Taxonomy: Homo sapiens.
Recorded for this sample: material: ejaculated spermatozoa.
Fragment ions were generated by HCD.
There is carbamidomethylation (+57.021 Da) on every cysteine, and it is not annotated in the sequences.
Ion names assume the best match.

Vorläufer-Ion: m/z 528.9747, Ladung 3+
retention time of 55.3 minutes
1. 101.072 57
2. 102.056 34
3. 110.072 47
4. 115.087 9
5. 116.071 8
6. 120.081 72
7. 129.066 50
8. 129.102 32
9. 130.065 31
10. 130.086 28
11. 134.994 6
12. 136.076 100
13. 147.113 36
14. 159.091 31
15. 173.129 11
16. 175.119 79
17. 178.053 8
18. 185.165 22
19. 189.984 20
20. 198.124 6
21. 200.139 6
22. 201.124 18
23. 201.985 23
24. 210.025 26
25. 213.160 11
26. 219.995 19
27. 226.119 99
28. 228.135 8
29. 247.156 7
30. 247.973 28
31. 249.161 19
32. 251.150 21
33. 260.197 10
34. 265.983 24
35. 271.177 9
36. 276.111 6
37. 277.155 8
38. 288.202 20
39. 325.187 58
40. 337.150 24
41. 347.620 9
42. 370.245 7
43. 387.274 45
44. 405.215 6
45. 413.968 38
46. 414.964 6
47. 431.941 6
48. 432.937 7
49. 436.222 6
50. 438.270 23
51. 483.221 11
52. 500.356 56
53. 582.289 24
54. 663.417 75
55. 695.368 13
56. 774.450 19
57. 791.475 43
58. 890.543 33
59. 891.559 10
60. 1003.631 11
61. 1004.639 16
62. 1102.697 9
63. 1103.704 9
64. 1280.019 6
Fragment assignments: 175.119 y1 +R, 288.202 y2 +L, 387.274 y3 +V, 500.356 y4 +L, 663.417 y5 +Y, 791.475 y6 +Q, 890.543 y7 +V, 1003.631 y8 +L, 1102.697 y9 +V, 129.066 b2 +GA, 483.221 b5 +EPQ, 582.289 b6 +V, 695.368 b7 +L, 271.177 y2-NH3, 370.245 y3-NH3, 774.450 y6-NH3, 337.150 b4-H2O, 101.072 a2, 185.165 int(VL-CO), 198.124 int(PQ-CO), 200.139 int(QV-CO), 213.160 int(VL), 226.119 int(PQ), 228.135 int(QV), 249.161 int(YL-CO), 277.155 int(YL), 325.187 int(PQV), 405.215 int(QYL), 438.270 int(PQVL), 102.056 imm(E), 136.076 imm(Y), 1103.704 y9 isotope
Best candidate: GAEPQVLVQYLVLR
Probability correct: 99%
Chemical formula: C73H121N19O20; Calculated monoisotopic mass: 1583.9035 Da; Bonds covered: 10 of 13; From protein: Putative peptidyl-tRNA hydrolase PTRHD1 (PTRHD1, Q6GMV3); Protein positions: 19-32; Measured neutral mass: 1583.902 Da; Residues the ladder does not order: G1-A2, E3-Q5